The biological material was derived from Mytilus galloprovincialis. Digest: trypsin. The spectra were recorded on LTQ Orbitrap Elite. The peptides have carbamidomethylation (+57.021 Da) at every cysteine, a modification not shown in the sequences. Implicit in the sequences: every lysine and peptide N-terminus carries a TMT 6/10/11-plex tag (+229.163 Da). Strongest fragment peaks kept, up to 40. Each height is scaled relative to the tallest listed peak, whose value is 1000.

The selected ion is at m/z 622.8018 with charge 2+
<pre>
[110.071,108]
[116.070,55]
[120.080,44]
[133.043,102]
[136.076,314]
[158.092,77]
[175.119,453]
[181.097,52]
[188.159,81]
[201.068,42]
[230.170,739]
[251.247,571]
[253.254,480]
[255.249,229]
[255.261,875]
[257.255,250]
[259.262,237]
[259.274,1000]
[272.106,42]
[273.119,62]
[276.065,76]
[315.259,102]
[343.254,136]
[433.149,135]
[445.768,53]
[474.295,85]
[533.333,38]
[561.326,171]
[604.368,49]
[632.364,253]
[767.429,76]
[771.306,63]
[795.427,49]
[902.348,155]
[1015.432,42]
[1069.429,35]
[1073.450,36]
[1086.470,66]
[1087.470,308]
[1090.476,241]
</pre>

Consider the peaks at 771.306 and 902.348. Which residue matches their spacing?
The spacing comes out at 131.042. That corresponds to methionine (M), residue mass 131.040.

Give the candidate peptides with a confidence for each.
1. LMSAYCDR [firm]

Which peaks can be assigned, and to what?
133.043: imm(C(cam)), 136.076: imm(Y), 158.092: y1-NH3, 175.119: y1, 230.170: intact tag, 273.119: y2-NH3, 315.259: a1, 343.254: b1, 433.149: y3-NH3, 474.295: b2, 533.333: a3, 561.326: b3, 604.368: a4, 632.364: b4, 767.429: a5, 771.306: y6, 795.427: b5, 902.348: y7

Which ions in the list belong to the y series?
y1, y6 and y7.

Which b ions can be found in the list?
b1, b2, b3, b4 and b5.